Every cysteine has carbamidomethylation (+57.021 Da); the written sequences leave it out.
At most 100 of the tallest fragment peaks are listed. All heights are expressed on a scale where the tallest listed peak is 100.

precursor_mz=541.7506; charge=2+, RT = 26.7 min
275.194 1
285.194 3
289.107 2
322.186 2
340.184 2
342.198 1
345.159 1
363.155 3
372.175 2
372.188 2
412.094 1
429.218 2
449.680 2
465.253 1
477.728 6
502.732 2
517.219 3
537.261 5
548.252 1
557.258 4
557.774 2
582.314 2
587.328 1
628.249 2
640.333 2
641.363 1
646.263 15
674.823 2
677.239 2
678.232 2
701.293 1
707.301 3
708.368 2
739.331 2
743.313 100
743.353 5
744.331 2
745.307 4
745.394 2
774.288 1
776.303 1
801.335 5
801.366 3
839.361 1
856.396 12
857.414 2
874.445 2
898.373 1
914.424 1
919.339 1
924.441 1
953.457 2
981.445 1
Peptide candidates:
1) EPLPEY(+79.97)VR | very high
Modified residues: phosphorylation on Y6 | Calculated monoisotopic mass: 1081.4845 Da | Mass error: +2.0 ppm | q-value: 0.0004 | From protein: RNA-binding protein NOB1 (NOB1, Q9ULX3) | Protein positions: 57-64 | Taxon: Homo sapiens | Precursor neutral mass: 1081.487 Da | Stretches of unproven order: Y6-R8
Peak labels: y3 (517.219) | y4 (646.263) | y5 (743.313) | y6 (856.396) | y7 (953.457) | b3 (340.184) | y4-H2O (628.249) | y5-H2O^2 (363.155) | y6-NH3 (839.361)

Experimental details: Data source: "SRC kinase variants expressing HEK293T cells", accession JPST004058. The origin of the sample is Homo sapiens. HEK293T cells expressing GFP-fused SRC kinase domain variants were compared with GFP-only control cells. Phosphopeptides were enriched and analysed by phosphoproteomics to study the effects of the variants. Recorded for this sample: strain: HEK293T; material: cell lysate; extract: TiO2 phosphopeptide enrichment. Cleaved with trypsin.